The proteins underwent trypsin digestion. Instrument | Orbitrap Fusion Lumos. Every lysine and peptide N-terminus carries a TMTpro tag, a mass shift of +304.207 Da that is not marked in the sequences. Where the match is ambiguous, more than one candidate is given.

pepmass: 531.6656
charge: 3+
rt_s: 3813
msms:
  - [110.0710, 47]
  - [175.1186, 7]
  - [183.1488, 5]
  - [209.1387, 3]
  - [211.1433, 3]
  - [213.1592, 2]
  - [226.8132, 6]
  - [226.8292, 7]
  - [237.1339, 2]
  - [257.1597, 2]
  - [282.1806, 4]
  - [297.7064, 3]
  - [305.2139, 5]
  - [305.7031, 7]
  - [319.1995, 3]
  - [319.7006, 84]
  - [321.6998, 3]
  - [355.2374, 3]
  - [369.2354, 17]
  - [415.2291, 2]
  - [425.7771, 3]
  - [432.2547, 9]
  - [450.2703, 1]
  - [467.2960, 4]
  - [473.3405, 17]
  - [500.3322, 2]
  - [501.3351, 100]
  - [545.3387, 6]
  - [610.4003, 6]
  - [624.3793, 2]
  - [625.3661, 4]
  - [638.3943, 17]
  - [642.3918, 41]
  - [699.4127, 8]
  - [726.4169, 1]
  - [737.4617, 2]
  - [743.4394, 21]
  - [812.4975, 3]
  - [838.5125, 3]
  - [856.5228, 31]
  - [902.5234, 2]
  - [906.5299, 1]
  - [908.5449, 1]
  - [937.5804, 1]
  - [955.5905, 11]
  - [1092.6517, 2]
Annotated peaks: y1 +R = 175.1186; y4 +ASV = 432.2547; y5 +I = 545.3387; y6 +P = 642.3918; y6^2 = 321.6998; y7 +T = 743.4394; y8 +L = 856.5228; y9 +V = 955.5905; y9^3 = 319.1995; y10 +H = 1092.6517; b2 +PV = 501.3351; b3 +H = 638.3943; b3^2 = 319.7006; b4 +V = 737.4617; b4^2 = 369.2354; b5^2 +L = 425.7771; y2-NH3 = 257.1597; y4-NH3 = 415.2291; y6-H2O = 624.3793; y6-NH3 = 625.3661; y7-NH3 = 726.4169; y8-H2O = 838.5125; y9-H2O = 937.5804; b6-H2O^2 = 467.2960; a2 = 473.3405; a3 = 610.4003; int. PI-CO = 183.1488; int. VH-CO = 209.1387; int. PI = 211.1433; int. VL = 213.1592; int. VH = 237.1339; int. PIA = 282.1806; imm. H = 110.0710; cleaved tag = 305.2139
Best candidate: PVHVLTPIASVR
ID confidence: 0.99
Other candidates: nothing close
Calculated mass: 1591.9735 Da
Error: +1.0 ppm
Bond coverage: 8 of 11
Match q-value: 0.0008